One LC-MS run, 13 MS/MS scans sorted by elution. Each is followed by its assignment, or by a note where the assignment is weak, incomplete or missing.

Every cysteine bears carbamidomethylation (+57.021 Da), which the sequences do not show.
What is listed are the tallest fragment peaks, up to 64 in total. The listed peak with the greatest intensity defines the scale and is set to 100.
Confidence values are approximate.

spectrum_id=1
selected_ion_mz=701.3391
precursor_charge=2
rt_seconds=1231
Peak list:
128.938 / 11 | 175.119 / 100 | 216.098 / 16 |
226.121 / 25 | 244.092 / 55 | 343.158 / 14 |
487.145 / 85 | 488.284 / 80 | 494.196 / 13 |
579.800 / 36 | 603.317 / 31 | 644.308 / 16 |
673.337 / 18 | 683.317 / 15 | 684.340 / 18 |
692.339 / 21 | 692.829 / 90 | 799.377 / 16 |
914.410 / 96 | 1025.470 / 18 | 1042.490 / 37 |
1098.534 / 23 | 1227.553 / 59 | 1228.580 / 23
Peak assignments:
y1 175.119
b8 914.410
precursor-NH3^2 692.829
y4 488.284
b11 1227.553
b2 244.092
y9-NH3 1042.490
y10^2 579.800
y5 603.317
b10 1098.534
precursor-H2O^2 692.339
b6 684.340
y11^2 644.308
b7 799.377
a2 216.098
b3 343.158
Suggested sequence: NEVQGRDDALER
Reliability: firm
Mods: none; Monoisotopic mass: 1400.6644 Da; Cleavages seen: 8 of 11; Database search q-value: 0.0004

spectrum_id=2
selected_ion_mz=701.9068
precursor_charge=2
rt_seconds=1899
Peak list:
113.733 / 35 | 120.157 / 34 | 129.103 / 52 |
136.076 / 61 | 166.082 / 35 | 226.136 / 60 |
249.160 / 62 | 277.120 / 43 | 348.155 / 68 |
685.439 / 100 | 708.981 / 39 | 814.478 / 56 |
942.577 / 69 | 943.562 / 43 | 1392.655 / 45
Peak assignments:
y6 685.439
y8 942.577
b3 348.155
y7 814.478
y1-H2O 129.103
b2 277.120
Suggested sequence: FEALKEPLATRK
Reliability: good
Mods: none; Monoisotopic mass: 1401.7980 Da; Cleavages seen: 5 of 11; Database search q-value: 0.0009

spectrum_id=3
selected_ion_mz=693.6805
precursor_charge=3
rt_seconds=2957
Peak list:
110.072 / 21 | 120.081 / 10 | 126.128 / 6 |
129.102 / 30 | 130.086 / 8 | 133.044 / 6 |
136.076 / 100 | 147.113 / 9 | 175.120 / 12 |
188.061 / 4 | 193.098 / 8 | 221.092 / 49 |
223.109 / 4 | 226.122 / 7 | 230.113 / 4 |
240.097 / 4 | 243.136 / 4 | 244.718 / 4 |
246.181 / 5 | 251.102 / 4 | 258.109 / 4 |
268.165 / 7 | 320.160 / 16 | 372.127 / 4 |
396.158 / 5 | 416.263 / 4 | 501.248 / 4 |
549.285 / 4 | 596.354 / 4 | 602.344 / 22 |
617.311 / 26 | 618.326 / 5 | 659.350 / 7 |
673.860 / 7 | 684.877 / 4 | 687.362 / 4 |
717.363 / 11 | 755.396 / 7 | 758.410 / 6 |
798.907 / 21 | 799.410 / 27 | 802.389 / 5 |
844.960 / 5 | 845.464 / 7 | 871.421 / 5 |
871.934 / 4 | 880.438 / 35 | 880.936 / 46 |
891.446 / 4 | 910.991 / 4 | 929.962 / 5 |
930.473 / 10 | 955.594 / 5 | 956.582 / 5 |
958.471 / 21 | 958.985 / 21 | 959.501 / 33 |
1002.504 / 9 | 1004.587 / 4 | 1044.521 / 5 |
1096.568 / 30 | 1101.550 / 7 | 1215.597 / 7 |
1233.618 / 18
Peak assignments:
Y immonium 136.076
b2 221.092
y13^2 13C 880.936
y13^2 880.438
y7 959.501
y8 1096.568
y12^2 13C 799.410
y9^2 617.311
y4 602.344
y12^2 798.907
H immonium 110.072
y15^2 958.471
y9 1233.618
b3 320.160
y1 175.120
y5 717.363
a2 193.098
y9-H2O 1215.597
y11^2 755.396
y10^2 673.860
y6 845.464
y14^2 929.962
y13-H2O^2 871.421
int SYIH 501.248
y13-NH3^2 871.934
int YS 251.102
int YS-CO 223.109
y3 416.263
Suggested sequence: YGVYSYIHHNKDWIQR
Reliability: firm
Mods: none; Monoisotopic mass: 2078.0122 Da; Cleavages seen: 14 of 15; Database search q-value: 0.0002

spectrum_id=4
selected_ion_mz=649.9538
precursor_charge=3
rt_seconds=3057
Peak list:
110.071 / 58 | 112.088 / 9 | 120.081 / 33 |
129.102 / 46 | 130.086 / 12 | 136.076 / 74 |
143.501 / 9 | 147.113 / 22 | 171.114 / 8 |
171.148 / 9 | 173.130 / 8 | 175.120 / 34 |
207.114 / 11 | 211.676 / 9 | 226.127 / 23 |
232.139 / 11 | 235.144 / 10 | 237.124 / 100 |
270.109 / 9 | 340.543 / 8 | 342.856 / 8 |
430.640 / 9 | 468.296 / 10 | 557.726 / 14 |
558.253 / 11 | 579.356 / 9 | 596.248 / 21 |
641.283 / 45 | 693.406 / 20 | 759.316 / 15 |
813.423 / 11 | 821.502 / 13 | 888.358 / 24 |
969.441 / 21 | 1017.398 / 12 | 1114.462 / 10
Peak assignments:
Y immonium 136.076
y1 175.120
y7 888.358
y5 596.248
y6 759.316
y9^2 557.726
y8 1017.398
b5 558.253
y9 1114.462
R-NH3 immonium 112.088
Suggested sequence: NTDNIIYPEEYSSCSR
Reliability: good
Mods: only the fixed ones; Monoisotopic mass: 1946.8316 Da; Cleavages seen: 7 of 15; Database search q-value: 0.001

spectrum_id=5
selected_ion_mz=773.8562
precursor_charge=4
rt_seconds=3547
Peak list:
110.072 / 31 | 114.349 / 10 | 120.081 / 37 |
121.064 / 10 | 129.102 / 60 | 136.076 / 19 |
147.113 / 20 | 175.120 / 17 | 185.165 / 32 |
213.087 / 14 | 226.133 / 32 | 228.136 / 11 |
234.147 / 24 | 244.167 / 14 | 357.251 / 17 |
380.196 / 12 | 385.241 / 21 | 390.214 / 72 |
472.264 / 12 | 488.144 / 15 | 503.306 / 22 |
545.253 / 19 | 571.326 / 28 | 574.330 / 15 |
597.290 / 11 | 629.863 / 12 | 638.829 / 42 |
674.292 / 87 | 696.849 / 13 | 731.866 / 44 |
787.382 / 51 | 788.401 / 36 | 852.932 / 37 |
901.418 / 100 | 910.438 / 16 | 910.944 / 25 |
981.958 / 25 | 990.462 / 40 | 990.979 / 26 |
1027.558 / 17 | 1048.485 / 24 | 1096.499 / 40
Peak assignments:
b7 901.418
b5 674.292
b6 787.382
y12^2 731.866
y10^2 638.829
y18^2 1096.499
y16^2 990.462
F immonium 120.081
y14^2 852.932
y13^2 788.401
H immonium 110.072
y16-NH3^2 981.958
y15^2 13C 910.944
Y immonium 136.076
b4 545.253
y1 175.120
y15^2 910.438
int PDCD 488.144
int PD 213.087
int LN 228.136
Suggested sequence: REVCELNPDCDELADHIGFQEAYRR
Reliability: good
Mods: only the fixed ones; Monoisotopic mass: 3091.3876 Da; Cleavages seen: 11 of 24; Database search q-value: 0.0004

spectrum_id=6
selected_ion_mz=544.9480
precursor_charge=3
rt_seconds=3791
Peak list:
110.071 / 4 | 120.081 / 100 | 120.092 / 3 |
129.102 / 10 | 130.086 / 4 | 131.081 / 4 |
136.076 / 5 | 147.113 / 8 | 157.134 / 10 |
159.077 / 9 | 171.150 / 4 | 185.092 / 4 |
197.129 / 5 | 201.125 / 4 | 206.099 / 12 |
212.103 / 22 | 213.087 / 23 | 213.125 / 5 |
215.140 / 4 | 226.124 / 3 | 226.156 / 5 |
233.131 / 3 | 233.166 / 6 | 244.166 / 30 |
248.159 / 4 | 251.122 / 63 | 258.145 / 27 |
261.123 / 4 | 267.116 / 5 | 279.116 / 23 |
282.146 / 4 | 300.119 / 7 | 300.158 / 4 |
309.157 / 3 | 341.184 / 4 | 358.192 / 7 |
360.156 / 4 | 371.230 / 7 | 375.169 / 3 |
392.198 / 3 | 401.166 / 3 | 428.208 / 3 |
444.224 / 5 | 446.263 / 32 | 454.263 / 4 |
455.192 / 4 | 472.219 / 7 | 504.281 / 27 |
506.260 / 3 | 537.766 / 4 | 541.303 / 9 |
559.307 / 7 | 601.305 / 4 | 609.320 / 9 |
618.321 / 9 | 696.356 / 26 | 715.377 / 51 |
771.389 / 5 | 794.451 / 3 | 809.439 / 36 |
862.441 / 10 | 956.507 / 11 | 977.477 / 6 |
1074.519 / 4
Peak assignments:
F immonium 120.081
y6 715.377
y2 244.166
y4 504.281
b3 258.145
int PD 213.087
int PN 212.103
y1-H2O 129.102
y7 862.441
b2 159.077
y5 618.321
b6-H2O 541.303
y1 147.113
y6^2 358.192
int SPD 300.119
int PNPY 472.219
b4 371.230
b6 559.307
y8 977.477
y2-H2O 226.156
Y immonium 136.076
b8 771.389
int IT-H2O 197.129
a2 131.081
y9^2 537.766
int SP 185.092
y1-NH3 130.086
y9 1074.519
int IT 215.140
int PY 261.123
int PDF 360.156
b5-H2O 454.263
int PNP 309.157
int TSPD 401.166
int NPY 375.169
Suggested sequence: TGVITSPDFPNPYPK
Reliability: firm
Mods: none; Monoisotopic mass: 1631.8195 Da; Cleavages seen: 11 of 14; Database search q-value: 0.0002

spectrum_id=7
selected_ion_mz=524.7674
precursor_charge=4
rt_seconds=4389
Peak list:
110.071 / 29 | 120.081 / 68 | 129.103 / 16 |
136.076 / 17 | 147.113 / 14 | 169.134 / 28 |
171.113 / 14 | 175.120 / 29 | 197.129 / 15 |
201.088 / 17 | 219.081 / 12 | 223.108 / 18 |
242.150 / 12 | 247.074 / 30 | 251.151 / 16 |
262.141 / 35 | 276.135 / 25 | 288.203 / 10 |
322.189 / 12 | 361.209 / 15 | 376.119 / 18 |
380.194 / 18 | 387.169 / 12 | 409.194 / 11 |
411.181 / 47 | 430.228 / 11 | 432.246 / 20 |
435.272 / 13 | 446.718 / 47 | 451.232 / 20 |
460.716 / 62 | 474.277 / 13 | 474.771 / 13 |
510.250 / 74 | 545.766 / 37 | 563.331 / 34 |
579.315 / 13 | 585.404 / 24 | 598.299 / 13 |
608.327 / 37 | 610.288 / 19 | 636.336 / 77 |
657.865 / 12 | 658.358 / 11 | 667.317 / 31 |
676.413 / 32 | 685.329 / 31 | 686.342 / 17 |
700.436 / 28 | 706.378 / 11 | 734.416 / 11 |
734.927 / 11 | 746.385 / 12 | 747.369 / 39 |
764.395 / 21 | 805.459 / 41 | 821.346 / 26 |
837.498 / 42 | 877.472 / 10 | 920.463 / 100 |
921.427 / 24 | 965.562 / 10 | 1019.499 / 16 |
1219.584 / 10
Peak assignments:
y6 636.336
b9^2 510.250
F immonium 120.081
b8^2 460.716
b7^2 411.181
y7-NH3 747.369
b10^2 545.766
y2 262.141
H immonium 110.071
b7 821.346
int GFA 276.135
y7 764.395
y4 432.246
b11^2 610.288
int AE 201.088
y1-H2O 129.103
b9 1019.499
y3 361.209
int VA 171.113
y1 147.113
y5 579.315
y7-H2O 746.385
y13-H2O^2 657.865
int LQ 242.150
y13-NH3^2 658.358
b3 409.194
y8 877.472
b11 1219.584
Suggested sequence: DRHPEEGVVAELQGFAVDK
Reliability: firm
Mods: none; Monoisotopic mass: 2095.0334 Da; Cleavages seen: 13 of 18; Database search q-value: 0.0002
Further peaks fit a co-eluting peptide: LHEAFSPVSYQHDLALLR/4 at m/z 524.78, with y1 175.120, b2 251.151, y2 288.203, b3 380.194, b4 451.232, b5 598.299, b6 685.329, y6 700.436, y7 837.498

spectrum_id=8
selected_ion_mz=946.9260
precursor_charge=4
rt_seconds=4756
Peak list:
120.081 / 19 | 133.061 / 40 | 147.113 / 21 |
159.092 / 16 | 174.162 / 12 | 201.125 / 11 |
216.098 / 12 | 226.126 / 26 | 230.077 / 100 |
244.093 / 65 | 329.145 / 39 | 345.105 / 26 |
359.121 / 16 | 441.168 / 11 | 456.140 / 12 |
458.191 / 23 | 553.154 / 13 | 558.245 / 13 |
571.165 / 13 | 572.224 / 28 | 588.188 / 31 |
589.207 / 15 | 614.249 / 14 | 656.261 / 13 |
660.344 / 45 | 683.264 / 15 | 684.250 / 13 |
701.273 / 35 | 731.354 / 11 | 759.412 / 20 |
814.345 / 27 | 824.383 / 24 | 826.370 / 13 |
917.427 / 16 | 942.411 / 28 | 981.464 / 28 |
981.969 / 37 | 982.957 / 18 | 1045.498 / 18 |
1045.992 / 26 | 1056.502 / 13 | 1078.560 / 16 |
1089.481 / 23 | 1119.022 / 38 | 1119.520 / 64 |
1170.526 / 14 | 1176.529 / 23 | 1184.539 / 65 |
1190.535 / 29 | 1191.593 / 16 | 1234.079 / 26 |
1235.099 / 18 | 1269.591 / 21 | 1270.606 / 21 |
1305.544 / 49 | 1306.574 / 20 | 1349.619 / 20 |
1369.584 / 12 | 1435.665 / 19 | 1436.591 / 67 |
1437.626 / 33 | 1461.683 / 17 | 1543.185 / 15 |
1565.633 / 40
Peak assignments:
int DN 230.077
b24-NH3^2 1436.591
b2 244.093
y19^2 1184.539
y18^2 13C 1119.520
y6 660.344
y18^2 1119.022
y16^2 13C 981.969
b6 701.273
b5 588.188
y16^2 981.464
precursor-H2O^4 942.411
y20^2 1234.079
int DND 345.105
y17^2 13C 1045.992
y13^2 824.383
y21^2 1269.591
y22^2 1349.619
y7 759.412
F immonium 120.081
y17^2 1045.498
y12 1461.683
y14^2 917.427
b3 359.121
W immonium 159.092
b6-H2O 683.264
y10 1170.526
y9 1056.502
b5-NH3 571.165
b6-NH3 684.250
b4-NH3 456.140
a2 216.098
y12^2 731.354
Suggested sequence: DQDNDLNTGNCAVMFQGAWWYKNCHVSNLNGR
Reliability: good
Mods: only the fixed ones; Monoisotopic mass: 3783.6365 Da; Cleavages seen: 18 of 31; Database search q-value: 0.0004

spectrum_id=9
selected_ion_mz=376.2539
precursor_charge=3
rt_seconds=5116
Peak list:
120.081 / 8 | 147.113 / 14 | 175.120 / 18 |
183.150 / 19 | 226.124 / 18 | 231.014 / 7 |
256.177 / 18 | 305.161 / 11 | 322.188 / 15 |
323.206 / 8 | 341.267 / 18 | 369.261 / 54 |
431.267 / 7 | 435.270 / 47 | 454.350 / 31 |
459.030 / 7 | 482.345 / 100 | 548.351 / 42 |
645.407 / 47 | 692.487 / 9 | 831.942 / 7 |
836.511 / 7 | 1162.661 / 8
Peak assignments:
b4 482.345
b3 369.261
y5 645.407
y3 435.270
y4 548.351
a4 454.350
a3 341.267
y1 175.120
b2 256.177
y2 322.188
y2-NH3 305.161
b6 692.487
F immonium 120.081
y5^2 323.206
Suggested sequence: RVLLPLIFR
Reliability: firm
Mods: none; Monoisotopic mass: 1125.7386 Da; Cleavages seen: 7 of 8; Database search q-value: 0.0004

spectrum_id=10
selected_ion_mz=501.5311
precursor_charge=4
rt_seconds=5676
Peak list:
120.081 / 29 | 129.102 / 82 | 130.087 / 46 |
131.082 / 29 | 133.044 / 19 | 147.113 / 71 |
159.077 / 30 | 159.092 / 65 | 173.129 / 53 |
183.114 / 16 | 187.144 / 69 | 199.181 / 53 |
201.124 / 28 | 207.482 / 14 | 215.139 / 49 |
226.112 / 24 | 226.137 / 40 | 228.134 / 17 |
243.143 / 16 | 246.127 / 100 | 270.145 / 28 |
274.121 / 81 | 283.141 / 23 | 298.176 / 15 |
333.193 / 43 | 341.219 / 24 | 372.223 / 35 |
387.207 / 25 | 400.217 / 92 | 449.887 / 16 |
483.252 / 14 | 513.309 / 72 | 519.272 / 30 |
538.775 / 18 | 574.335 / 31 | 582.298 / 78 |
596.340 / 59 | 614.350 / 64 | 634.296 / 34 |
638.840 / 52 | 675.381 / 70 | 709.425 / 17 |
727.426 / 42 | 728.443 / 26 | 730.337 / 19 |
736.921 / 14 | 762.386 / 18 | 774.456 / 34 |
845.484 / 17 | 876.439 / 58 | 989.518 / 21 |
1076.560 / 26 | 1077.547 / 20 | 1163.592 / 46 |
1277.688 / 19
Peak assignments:
b4 400.217
y1-H2O 129.102
y9^2 582.298
b5 513.309
y1 147.113
int LT-CO 187.144
W immonium 159.092
b6 614.350
b6-H2O 596.340
y6 876.439
int LS-CO 173.129
y10^2 638.840
int LT 215.139
y1-NH3 130.087
y9 1163.592
y2 333.193
b7 727.426
a4 372.223
y4 634.296
y3 519.272
int LS 201.124
y8 1076.560
b3-H2O 283.141
y7 989.518
y5 762.386
y8^2 538.775
b7-H2O 709.425
int IN 228.134
int LS-H2O 183.114
int NK 243.143
Suggested sequence: KGDVLTLLSSINKDWWK
Reliability: firm
Mods: none; Monoisotopic mass: 2002.0888 Da; Cleavages seen: 13 of 16; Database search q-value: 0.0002

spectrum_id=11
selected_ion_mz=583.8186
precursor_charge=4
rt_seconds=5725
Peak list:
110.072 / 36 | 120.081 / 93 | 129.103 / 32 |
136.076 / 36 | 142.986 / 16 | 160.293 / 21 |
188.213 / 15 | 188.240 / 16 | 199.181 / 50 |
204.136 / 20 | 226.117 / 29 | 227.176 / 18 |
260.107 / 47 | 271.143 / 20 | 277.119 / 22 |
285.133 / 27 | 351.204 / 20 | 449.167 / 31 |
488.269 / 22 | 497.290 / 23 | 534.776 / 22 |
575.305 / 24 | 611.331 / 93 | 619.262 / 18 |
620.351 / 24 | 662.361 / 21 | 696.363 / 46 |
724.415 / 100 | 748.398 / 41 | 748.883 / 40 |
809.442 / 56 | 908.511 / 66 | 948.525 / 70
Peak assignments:
b6 724.415
b5 611.331
F immonium 120.081
y8 948.525
int LI-CO 199.181
H immonium 110.072
int GDFE 449.167
b2 285.133
y5 620.351
b4 497.290
int FE 277.119
y11^2 662.361
int LI 227.176
Suggested sequence: HFVINLIGDFEVAEKINAFR
Reliability: good
Mods: none; Monoisotopic mass: 2331.2376 Da; Cleavages seen: 7 of 19; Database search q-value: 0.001

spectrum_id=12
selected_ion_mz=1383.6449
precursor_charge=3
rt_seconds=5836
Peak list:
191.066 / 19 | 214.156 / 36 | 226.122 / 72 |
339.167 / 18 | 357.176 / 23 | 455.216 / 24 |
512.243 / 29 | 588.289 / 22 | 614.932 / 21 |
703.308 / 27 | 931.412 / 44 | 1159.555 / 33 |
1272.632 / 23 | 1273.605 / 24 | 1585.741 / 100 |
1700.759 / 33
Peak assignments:
y13 1585.741
y7 931.412
a2 214.156
y9 1159.555
y14 1700.759
y5 703.308
b24-H2O^2 1273.605
y10 1272.632
b3 357.176
y4 588.289
b3-H2O 339.167
Suggested sequence: QIDLSSADAAQEHEEVTVEGPLEDPSELEVDIDYFMK
Reliability: tentative

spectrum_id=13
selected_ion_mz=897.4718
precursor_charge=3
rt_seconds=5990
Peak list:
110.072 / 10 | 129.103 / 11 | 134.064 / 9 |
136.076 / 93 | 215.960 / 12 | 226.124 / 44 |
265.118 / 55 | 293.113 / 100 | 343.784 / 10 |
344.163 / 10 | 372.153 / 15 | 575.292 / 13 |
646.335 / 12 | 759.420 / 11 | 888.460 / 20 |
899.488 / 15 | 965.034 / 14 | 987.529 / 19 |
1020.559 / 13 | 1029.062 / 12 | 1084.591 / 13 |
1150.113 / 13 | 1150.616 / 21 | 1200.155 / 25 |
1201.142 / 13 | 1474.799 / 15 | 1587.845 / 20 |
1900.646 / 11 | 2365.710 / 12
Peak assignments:
b2 293.113
Y immonium 136.076
a2 265.118
y19^2 13C 1150.616
y13 1587.845
y7 888.460
y8 987.529
y12 1474.799
int DQQ 372.153
y15-NH3^2 899.488
y19^2 1150.113
y4 575.292
y5 646.335
y1-H2O 129.103
y6 759.420
H immonium 110.072
Suggested sequence: YEVDQQIQVLMDKLVELAHQYK
Reliability: good
Mods: none; Monoisotopic mass: 2689.3785 Da; Cleavages seen: 9 of 21; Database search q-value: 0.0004

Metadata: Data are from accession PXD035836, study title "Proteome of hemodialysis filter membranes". The sample was obtained from Homo sapiens. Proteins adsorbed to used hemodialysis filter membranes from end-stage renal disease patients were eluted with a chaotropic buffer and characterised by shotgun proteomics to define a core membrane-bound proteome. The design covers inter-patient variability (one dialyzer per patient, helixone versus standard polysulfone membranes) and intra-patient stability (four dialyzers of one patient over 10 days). The protease here was trypsin. The experiment used HCD for fragmentation.